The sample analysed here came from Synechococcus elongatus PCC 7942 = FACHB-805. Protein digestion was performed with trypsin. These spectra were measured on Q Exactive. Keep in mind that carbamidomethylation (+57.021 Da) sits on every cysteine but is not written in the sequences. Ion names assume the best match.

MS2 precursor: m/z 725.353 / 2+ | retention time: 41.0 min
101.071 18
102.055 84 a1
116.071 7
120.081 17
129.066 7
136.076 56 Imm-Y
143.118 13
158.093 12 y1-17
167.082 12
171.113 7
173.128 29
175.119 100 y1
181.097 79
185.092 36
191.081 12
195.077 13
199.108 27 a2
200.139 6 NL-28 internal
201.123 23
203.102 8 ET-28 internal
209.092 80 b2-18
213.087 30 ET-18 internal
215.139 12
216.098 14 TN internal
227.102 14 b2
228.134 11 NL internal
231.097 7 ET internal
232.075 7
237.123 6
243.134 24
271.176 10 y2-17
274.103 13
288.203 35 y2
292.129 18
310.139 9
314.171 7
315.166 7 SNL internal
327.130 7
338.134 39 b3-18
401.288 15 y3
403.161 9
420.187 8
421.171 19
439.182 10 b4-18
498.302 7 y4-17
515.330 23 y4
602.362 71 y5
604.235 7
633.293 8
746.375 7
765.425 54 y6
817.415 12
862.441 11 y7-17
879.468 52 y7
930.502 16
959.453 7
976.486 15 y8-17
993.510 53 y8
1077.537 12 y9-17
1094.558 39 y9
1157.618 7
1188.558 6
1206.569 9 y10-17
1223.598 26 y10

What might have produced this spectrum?
EPETNNYSNLIR (prob. 99%)

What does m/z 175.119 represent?
What appears at m/z 175.119 is y1, namely the last residue (R), charge 1+.

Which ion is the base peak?
You are looking at y1 at m/z 175.119, which corresponds to the last residue (R), charge 1+.